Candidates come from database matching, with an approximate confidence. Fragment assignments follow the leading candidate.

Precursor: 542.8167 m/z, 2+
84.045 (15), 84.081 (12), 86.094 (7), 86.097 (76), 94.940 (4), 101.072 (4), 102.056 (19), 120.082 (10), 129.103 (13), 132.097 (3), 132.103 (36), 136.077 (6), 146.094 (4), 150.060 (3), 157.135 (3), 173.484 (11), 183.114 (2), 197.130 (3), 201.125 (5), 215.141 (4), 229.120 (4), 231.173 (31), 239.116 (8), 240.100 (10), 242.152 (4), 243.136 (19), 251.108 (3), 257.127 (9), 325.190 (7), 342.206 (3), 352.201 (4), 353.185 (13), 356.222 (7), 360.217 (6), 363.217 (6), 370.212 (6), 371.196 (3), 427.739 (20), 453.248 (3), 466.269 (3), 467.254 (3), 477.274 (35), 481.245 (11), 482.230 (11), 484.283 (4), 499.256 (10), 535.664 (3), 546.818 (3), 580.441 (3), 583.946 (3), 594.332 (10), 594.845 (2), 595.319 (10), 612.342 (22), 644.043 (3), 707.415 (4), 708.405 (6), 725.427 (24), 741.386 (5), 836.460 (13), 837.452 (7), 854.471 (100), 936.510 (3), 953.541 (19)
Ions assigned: y1 at 132.103; y2 at 231.173; y3 at 360.217; b2 at 257.127; b3 at 370.212; b4 at 499.256; b5 at 612.342; b6 at 725.427; b7 at 854.471; b8 at 953.541; y3-H2O at 342.206; b2-H2O at 239.116; b2-NH3 at 240.100; b3-H2O at 352.201; b3-NH3 at 353.185; b4-H2O at 481.245; b4-NH3 at 482.230; b5-H2O at 594.332; b5-NH3 at 595.319; b6-H2O at 707.415; b6-NH3 at 708.405; b7-H2O at 836.460; b7-NH3 at 837.452; b8-NH3 at 936.510; a1 at 101.072; EV-CO internal at 201.125; IE-CO internal at 215.141; EV internal at 229.120; QI internal at 242.152; IE internal at 243.136; IEL internal at 356.222; QIE internal at 371.196; QIEL internal at 484.283; imm E-H2O at 84.045; imm L/I at 86.097; imm E at 102.056
Candidates, best first:
1. QQIELLEVL: confident
Modified residues: none | Elemental formula: C49H85N11O16 | Monoisotopic mass: 1083.6176 Da | Precursor error: +1.2 ppm | Explained intensity: 75% | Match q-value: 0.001 | Observed mass: 1083.619 Da | Residues the ladder does not order: none

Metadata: Species sampled: Homo sapiens. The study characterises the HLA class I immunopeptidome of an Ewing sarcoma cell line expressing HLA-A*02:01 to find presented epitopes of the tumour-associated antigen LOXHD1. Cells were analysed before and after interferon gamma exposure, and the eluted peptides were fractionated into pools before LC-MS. The sample: run type: fraction series; strain: SK-N-MC expressing HLA-A*02:01; material: cells; health: Ewing sarcoma; treatment: interferon gamma; dose: 100 IU/mL; time: 24 h; extract: HLA class I peptides (bb7.2 immunoprecipitation); fraction: 9. Which protease was used? None; the peptides were measured undigested. Note that the data were acquired on Orbitrap Fusion with HCD fragmentation.